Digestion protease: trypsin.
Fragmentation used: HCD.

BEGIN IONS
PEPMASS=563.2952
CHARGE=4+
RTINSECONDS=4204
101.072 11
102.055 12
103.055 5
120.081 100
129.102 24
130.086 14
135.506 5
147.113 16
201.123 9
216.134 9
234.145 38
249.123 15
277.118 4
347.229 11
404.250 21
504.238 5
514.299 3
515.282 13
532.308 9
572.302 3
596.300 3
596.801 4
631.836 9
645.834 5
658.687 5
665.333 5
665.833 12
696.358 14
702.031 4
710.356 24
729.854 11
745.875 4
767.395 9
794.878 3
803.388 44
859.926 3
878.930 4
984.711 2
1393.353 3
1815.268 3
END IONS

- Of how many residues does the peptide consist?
  Residues: 20.

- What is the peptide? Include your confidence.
  FETERGMRIAVEADLQGLSK (prob. 99%)

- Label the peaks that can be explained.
  y_1 = 147.113, y_2 = 234.145, y_3 = 347.229, y_4 = 404.250, y_5 = 532.308, y_18(3+) = 658.687, b_2 = 277.118, b_8(2+) = 504.238, b_10(2+) = 596.300, b_11(2+) = 645.834, b_12(2+) = 710.356, b_13(2+) = 745.875, b_14(2+) = 803.388, b_15(2+) = 859.926, y_1-H2O = 129.102, y_1-NH3 = 130.086, y_2-H2O = 216.134, y_5-H2O = 514.299, y_5-NH3 = 515.282, b_14-NH3(2+) = 794.878, a_2 = 249.123, int(LS) = 201.123, immonium Q = 101.072, immonium E = 102.055, immonium F = 120.081, b_10(2+) 13C = 596.801

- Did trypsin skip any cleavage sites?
  2, namely after R5 and R8.

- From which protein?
  Keratin, type I cytoskeletal 20 (Krt20, Q9D312), residues 166 to 185.

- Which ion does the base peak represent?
  m/z 120.081 represents immonium F, namely the immonium ion of phenylalanine.